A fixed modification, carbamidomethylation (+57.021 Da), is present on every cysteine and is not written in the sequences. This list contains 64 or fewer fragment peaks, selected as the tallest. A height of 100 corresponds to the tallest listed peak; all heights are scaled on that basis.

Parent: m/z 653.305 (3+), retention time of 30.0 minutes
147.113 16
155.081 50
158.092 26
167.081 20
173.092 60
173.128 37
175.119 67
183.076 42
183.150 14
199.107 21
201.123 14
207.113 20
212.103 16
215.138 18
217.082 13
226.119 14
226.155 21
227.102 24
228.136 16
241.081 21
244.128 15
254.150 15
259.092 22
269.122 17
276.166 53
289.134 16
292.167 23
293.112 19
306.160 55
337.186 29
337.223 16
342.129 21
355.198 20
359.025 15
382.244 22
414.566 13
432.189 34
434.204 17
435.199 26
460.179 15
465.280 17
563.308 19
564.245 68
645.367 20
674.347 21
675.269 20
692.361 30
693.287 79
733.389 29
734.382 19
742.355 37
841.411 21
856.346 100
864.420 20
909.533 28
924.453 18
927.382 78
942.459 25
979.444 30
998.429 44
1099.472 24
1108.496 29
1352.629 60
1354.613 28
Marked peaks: 155.08 = int. PG | 158.09 = y1-NH3 | 173.09 = a2 | 173.13 = int. VT-CO | 175.12 = y1 | 183.08 = b2-H2O | 201.12 = int. VT | 226.12 = int. TAA-H2O | 226.16 = int. KP | 241.08 = int. EE-H2O | 244.13 = int. TAA | 254.15 = int. PGV | 259.09 = int. EE | 289.13 = y2-NH3 | 292.17 = int. YK | 293.11 = int. YE | 306.16 = y2 | 355.20 = int. PGVT | 382.24 = int. KPGV | 435.20 = y3 | 460.18 = b5-H2O | 564.25 = y4 | 675.27 = y5-H2O | 693.29 = y5 | 742.36 = b8-H2O | 841.41 = b9-H2O | 856.35 = y6 | 927.38 = y7 | 942.46 = b10-H2O | 998.43 = y8 | 1099.47 = y9 | 1352.63 = y12
Matches:
- EAGGYKPGVTAAYEEEMR	almost certain, 99%
Mods: none
Intensity explained: 62%
Backbone bonds with an ion: 10 of 17
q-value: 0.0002
Measured neutral mass: 1956.893 Da

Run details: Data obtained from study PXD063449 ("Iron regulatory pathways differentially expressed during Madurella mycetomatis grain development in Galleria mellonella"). The biological material was derived from Madurella mycetomatis. Proteolysis was carried out with trypsin. For these measurements the instrument was Q Exactive and fragmentation was done by HCD.